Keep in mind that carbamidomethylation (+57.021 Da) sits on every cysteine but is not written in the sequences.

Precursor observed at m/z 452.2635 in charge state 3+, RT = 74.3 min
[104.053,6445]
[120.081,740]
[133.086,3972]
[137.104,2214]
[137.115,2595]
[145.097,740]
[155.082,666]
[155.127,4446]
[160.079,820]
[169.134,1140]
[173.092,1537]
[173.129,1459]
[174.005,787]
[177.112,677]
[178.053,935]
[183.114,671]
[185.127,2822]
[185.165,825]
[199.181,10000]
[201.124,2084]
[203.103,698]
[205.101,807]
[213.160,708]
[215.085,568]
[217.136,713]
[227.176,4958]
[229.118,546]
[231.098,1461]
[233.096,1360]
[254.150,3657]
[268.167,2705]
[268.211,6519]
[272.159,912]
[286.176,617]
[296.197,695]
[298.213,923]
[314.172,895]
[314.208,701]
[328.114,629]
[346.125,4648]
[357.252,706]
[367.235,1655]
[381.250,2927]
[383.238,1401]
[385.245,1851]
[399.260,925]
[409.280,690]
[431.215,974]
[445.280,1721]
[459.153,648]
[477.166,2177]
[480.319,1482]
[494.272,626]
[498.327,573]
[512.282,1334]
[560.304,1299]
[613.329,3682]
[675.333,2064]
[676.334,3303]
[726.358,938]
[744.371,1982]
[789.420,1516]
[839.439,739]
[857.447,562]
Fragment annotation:
  155.127 y1
  268.211 y2
  383.238 y3
  512.282 y4
  613.329 y5
  744.371 y6
  857.447 y7
  227.176 b2
  298.213 b3
  399.260 b4
  498.327 b5
  137.115 y1-18
  494.272 y4-18
  726.358 y6-18
  839.439 y7-18
  381.250 b4-18
  480.319 b5-18
  199.181 a2
  145.097 internal AT-28
  155.082 internal AT-18
  173.092 internal AT
  173.129 internal TV-28
  183.114 internal TV-18
  185.127 internal IA
  185.165 internal VL-28
  201.124 internal TV
  203.103 internal TE-28
  205.101 internal MT-28
  213.160 internal VL
  215.085 internal MT-18
  229.118 internal DI
  231.098 internal TE
  233.096 internal MT
  254.150 internal ATV-18
  268.167 internal IAT-18
  272.159 internal ATV
  286.176 internal IAT
  296.197 internal TVL-18
  314.208 internal TVL
  328.114 internal TED-18
  346.125 internal TED
  385.245 internal IATV
  477.166 internal MTED
  104.053 Imm-M
Possible identities:
1) IIATVLMTEDIK(+8)	99%
Elemental formula: C54[13C]6H107N11[15N]2O19S | Monoisotopic mass: 1353.7669 Da | Error: +1.3 ppm | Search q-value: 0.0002 | Protein match: Eukaryotic translation initiation factor 4 gamma 1 (EIF4G1, Q04637) | Location: 715-726 | Precursor neutral mass: 1353.769 Da

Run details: Source organism: Homo sapiens. Sample conditions: strain: HEK293; material: cells; extract: streptavidin pulldown; silac mix: light naive cells vs heavy SBP-tagged eIF4A1-expressing cells. Proteolysis was carried out with trypsin. Acquisition was done on Q Exactive.